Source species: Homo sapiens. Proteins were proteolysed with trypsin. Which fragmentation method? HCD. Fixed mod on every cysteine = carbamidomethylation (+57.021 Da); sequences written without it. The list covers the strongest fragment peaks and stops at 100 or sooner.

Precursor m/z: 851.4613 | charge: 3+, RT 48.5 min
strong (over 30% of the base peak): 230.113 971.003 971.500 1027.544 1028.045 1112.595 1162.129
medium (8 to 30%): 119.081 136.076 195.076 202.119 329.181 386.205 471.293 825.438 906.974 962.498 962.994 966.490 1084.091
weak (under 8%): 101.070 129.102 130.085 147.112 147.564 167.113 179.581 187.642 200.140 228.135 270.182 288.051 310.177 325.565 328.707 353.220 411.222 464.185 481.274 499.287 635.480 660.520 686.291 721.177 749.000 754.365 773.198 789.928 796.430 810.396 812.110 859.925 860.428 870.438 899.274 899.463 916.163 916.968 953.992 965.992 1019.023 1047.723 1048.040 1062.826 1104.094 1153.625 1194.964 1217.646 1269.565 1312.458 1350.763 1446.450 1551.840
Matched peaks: 147.112 is y1 +K | 310.177 is y2 +Y | 411.222 is y3 +T | 899.463 is y7 | 1350.763 is y11 | 789.928 is y13++ +NN | 825.438 is y14++ +A | 906.974 is y15++ +Y | 971.003 is y16++ +Q | 1027.544 is y17++ +I | 1084.091 is y18++ +L | 1112.595 is y19++ +G | 1162.129 is y20++ +V | 230.113 is b2 +TQ | 329.181 is b3 +V | 386.205 is b4 +G | 499.287 is b5 +L | 129.102 is y1-H2O | 130.085 is y1-NH3 | 962.498 is y16-NH3++ | 1019.023 is y17-NH3++ | 1104.094 is y19-NH3++ | 1153.625 is y20-NH3++ | 1217.646 is y21-NH3++ | 481.274 is b5-H2O | 202.119 is a2 | 471.293 is a5 | 200.140 is int(QV-CO) | 228.135 is int(QV) | 270.182 is int(VGL) | 101.070 is Q immonium | 136.076 is Y immonium | 962.994 is y16-NH3++ 13C | 971.500 is y16++ 13C | 1028.045 is y17++ 13C
Best hit: TQVGLIQYANNPRVVFNLNTYK
Match probability: 0.99
Close rivals: n/a
Monoisotopic mass: 2551.3547 Da
Matched intensity: 79%
Bonds covered: 13 of 21
From protein: Integrin alpha-2 (ITGA2, P17301)
Location: 209-230
Observed mass: 2551.362 Da
Residues the ladder does not order: T1-Q2, P12-V15, F16-N19